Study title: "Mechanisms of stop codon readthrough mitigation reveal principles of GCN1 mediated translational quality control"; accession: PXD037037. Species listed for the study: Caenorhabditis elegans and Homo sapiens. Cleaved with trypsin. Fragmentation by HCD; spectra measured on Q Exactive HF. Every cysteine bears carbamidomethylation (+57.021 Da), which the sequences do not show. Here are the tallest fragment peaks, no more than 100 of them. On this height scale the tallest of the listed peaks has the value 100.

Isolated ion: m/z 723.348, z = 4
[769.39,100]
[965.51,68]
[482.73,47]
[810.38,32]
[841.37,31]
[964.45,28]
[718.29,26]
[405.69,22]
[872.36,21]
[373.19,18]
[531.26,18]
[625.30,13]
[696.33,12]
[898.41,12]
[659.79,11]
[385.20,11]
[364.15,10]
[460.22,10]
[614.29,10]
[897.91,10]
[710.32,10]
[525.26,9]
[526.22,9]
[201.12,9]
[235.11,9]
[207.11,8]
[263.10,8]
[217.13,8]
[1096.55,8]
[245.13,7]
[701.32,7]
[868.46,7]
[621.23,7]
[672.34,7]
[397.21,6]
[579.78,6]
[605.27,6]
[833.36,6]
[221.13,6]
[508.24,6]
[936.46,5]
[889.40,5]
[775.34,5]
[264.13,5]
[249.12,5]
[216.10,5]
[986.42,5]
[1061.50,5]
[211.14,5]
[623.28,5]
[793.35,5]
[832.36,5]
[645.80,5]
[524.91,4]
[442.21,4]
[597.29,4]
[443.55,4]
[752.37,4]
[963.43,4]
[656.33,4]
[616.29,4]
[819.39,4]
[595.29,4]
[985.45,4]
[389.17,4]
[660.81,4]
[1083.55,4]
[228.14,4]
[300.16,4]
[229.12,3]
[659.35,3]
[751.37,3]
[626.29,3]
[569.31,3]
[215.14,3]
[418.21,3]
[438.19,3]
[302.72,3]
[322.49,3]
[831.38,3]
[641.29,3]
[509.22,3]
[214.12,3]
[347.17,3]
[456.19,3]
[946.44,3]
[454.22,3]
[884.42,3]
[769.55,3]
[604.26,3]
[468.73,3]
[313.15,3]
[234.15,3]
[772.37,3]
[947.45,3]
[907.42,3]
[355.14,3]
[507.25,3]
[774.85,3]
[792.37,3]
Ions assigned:
- y3 +SYK, 397.21
- y4 +Q, 525.26
- y5 +F, 672.34
- y6 +P, 769.39
- y6++, 385.20
- y7 +V, 868.46
- y8 +P, 965.51
- y9 +M, 1096.55
- b4, 389.17
- b5 +H, 526.22
- b6 +V, 625.30
- b6++, 313.15
- b7 +A, 696.33
- b8 +N, 810.38
- b8++, 405.69
- b9 +P, 907.42
- b9++, 454.22
- b10 +G, 964.45
- b10++, 482.73
- b11 +P, 1061.50
- b11++, 531.26
- b12++ +P, 579.78
- b13++ +C, 659.79
- b14++ +T, 710.32
- b16++ +FD, 841.37
- b17++ +L, 897.91
- b18++ +M, 963.43
- y4-H2O, 507.25
- y4-NH3, 508.24
- y6-H2O, 751.37
- y6-NH3, 752.37
- b8-H2O, 792.37
- b8-NH3, 793.35
- b10-H2O, 946.44
- b14-H2O++, 701.32
- b15-H2O++, 774.85
- b15-NH3++, 775.34
- b16-H2O++, 832.36
- a10, 936.46
- int(DL-CO), 201.12
- int(QS), 216.10
- int(PF-CO), 217.13
- int(TF-CO), 221.13
- int(DL), 229.12
- int(FD-CO), 235.11
- int(PF), 245.13
- int(TF), 249.12
- int(FD), 263.10
- int(TFD), 364.15
- int(PFQ), 373.19
- int(PPCT), 456.19
- int(PFQS), 460.22
- int(PVPFQ), 569.31
- int(PCTFD), 621.23
- int(PFQSY), 623.28
- int(PPCTFD), 718.29
- b17++ M+1, 898.41
Potential peptides:
1) GHGHHVANPGPPCTFDLMPVPFQSYK (prob. 99%)
Mods: only the fixed ones; Molecular formula: C131H188N36O35S2; Neutral mass: 2889.363 Da; Peptide ends: one end was not made by the enzyme